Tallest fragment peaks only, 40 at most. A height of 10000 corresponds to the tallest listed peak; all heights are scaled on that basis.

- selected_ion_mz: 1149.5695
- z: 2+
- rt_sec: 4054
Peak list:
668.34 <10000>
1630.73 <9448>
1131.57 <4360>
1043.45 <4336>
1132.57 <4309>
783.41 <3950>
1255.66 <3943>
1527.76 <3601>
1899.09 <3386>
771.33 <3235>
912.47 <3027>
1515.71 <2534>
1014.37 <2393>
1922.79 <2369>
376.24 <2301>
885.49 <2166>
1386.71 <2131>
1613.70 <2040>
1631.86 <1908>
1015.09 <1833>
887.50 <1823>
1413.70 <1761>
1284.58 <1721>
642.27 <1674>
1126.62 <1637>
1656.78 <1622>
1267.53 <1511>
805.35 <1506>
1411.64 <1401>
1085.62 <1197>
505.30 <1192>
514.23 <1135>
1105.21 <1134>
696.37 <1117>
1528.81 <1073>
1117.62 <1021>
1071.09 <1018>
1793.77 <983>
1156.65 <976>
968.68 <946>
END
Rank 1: [+229.1629]-AVNQENEQLMEDYEK[+229.1629]
Assignment confidence: confident
Lower-ranked matches: none
Chemical formula: C92[13C]8H158N22[15N]2O35S
Calculated monoisotopic mass: 2297.1251 Da
Precursor mass error: -0.3 ppm
Share of listed intensity explained: 77%
Cleavages seen: 13 of 14
Species: Homo sapiens
Precursor neutral mass: 2297.124 Da
Peptide ends: one end was not made by the enzyme
Stretches of unproven order: A1-V2
Assigned peaks:
m/z 376.24: y1
m/z 505.30: y2
m/z 668.34: y3
m/z 783.41: y4
m/z 912.47: y5
m/z 1043.45: y6
m/z 1156.65: y7
m/z 1284.58: y8
m/z 1413.70: y9
m/z 1527.76: y10
m/z 1656.78: y11
m/z 1899.09: y13
m/z 514.23: b3
m/z 642.27: b4
m/z 771.33: b5
m/z 885.49: b6
m/z 1014.37: b7
m/z 1255.66: b9
m/z 1386.71: b10
m/z 1515.71: b11
m/z 1630.73: b12
m/z 1793.77: b13
m/z 1922.79: b14
m/z 1267.53: y8-NH3
m/z 1613.70: b12-NH3
m/z 1528.81: y10 iso1
m/z 1631.86: b12 iso1

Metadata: The biological source of the sample is Homo sapiens. Experimental condition: material: bronchoalveolar lavage fluid supernatant; mixed groups: active TB pretreatment and end of treatment in one TMT set; extract: albumin and IgG depleted, C18 StageTip fractionated peptides; fraction: fraction 2. Proteins were proteolysed with trypsin. Peptides were fragmented with CID and the spectra were recorded on Orbitrap Fusion Lumos. Fragment m/z values are accurate only to about 0.5.